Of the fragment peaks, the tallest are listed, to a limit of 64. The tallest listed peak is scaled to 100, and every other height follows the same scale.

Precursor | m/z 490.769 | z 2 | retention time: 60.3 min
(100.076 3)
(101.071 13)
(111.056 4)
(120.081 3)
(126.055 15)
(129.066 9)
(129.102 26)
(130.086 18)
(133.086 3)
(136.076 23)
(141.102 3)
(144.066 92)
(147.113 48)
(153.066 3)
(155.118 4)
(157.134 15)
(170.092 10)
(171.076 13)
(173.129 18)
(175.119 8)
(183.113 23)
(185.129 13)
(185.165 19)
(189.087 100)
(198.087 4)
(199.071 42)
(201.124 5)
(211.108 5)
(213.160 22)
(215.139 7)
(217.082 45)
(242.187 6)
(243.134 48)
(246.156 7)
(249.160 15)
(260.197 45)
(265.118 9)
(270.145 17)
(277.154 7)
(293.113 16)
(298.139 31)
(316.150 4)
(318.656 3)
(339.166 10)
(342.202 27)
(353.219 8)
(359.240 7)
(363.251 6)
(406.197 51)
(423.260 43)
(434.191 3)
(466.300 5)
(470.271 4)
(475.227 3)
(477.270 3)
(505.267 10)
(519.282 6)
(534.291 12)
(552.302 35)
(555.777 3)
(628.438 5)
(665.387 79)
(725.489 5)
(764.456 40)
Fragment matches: 189.09: a2, 665.39: y5, 406.20: internal LEY, 147.11: y1, 243.13: internal LE, 217.08: b2, 260.20: y2, 423.26: y3, 199.07: b2-H2O, 764.46: y6, 552.30: y4, 298.14: b3-H2O, 342.20: internal VLE, 129.10: y1-H2O, 136.08: immonium Y, 183.11: internal TV-H2O, 213.16: internal VL, 185.17: internal VL-CO, 173.13: internal TV-CO, 130.09: y1-NH3, 293.11: internal EY, 249.16: internal YL-CO, 534.29: y4-H2O, 505.27: internal VLEY, 265.12: internal EY-CO, 215.14: internal LE-CO, 277.15: internal YL, 242.19: y2-H2O, 519.28: internal LEYL, 201.12: internal TV, 316.15: b3
Candidate: DTVLEYLK
Confidence: 99%
Other candidates: none close
Molecular formula: C45H73N9O15
Explained intensity: 74%
Bonds covered: 6 of 7
From protein: Single-stranded DNA-binding protein, mitochondrial (mtSSB, P54622)
Protein positions: 97-104
Precursor neutral mass: 979.523 Da

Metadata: The sample under study is from Drosophila melanogaster. Proteins were subjected to digestion with trypsin. Fragment spectra were generated by HCD and measured on Q Exactive.